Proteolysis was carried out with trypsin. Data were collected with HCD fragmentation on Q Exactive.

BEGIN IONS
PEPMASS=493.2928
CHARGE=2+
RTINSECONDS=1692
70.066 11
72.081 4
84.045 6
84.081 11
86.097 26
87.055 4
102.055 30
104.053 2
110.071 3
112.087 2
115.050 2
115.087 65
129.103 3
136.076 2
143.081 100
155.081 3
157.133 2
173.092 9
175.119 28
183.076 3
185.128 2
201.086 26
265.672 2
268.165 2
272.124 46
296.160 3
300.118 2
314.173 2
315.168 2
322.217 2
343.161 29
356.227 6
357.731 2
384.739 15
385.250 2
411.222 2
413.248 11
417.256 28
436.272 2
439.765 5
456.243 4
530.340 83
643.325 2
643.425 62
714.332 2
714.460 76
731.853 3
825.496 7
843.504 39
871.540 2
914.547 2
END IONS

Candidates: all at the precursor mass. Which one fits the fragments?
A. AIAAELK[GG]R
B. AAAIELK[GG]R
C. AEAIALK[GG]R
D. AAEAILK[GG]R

Selected: D, AAEAILK[GG]R.

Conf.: confident
Fragment ions:
m/z 84.045: immonium E-H2O
m/z 86.097: immonium L/I
m/z 102.055: immonium E
m/z 112.087: immonium R-NH3
m/z 115.087: a2
m/z 143.081: b2
m/z 157.133: int AI-CO
m/z 173.092: int AE-CO
m/z 175.119: y1
m/z 183.076: int AE-H2O
m/z 185.128: int AI
m/z 201.086: int AE
m/z 272.124: b3
m/z 296.160: int EAI-H2O
m/z 314.173: int EAI
m/z 315.168: a4
m/z 322.217: y4^2
m/z 343.161: b4
m/z 356.227: int LK[GG]
m/z 357.731: y5^2
m/z 413.248: y6-H2O^2
m/z 417.256: y2
m/z 456.243: b5
m/z 530.340: y3
m/z 643.425: y4
m/z 714.460: y5
m/z 825.496: y6-H2O
m/z 843.504: y6
m/z 914.547: y7